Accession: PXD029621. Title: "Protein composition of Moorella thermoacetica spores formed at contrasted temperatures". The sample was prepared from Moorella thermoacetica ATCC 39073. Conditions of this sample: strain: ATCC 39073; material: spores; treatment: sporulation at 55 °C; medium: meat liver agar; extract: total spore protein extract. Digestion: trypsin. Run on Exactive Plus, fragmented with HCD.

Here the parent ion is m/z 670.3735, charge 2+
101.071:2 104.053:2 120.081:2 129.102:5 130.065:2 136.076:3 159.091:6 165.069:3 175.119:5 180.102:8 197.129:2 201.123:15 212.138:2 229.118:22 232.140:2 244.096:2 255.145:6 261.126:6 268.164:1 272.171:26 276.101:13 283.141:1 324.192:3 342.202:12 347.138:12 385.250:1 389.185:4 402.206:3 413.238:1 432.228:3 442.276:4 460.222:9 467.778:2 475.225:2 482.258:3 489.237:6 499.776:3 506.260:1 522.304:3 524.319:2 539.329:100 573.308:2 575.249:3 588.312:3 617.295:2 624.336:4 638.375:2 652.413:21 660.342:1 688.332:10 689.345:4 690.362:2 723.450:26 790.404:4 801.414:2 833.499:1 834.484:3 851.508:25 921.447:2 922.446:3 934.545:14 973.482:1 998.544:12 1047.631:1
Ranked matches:
1. DLIM[Oxidation]QAIPGIPR (firm)
Molecular formula: C59H102N16O17S
Monoisotopic mass: 1338.7330 Da
Error: -0.4 ppm
Intensity explained: 82%
Cleavages seen: 9 of 11
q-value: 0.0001
Measured neutral mass: 1338.732 Da
Order not fixed by the main ion series: D1-L2, G9-I10
Interpreted peaks: 101.071 -> immonium Q, 104.053 -> immonium M, 175.119 -> y1, 201.123 -> a2, 229.118 -> b2, 255.145 -> y2-NH3, 261.126 -> internal IM[Oxidation], 268.164 -> internal IPG, 272.171 -> y2, 276.101 -> internal M[Oxidation]Q, 324.192 -> b3-H2O, 342.202 -> b3, 347.138 -> internal M[Oxidation]QA, 389.185 -> internal IM[Oxidation]Q, 442.276 -> y4, 460.222 -> internal IM[Oxidation]QA, 467.778 -> y9-CH4SO²⁺, 489.237 -> b4, 499.776 -> y9²⁺, 522.304 -> y5-NH3, 539.329 -> y5, 617.295 -> b5, 624.336 -> b6-CH4SO, 638.375 -> prec-CH4SO²⁺, 652.413 -> y6, 688.332 -> b6, 723.450 -> y7, 801.414 -> b7, 834.484 -> y8-NH3, 851.508 -> y8, 934.545 -> y9-CH4SO, 998.544 -> y9, 1047.631 -> y10-CH4SO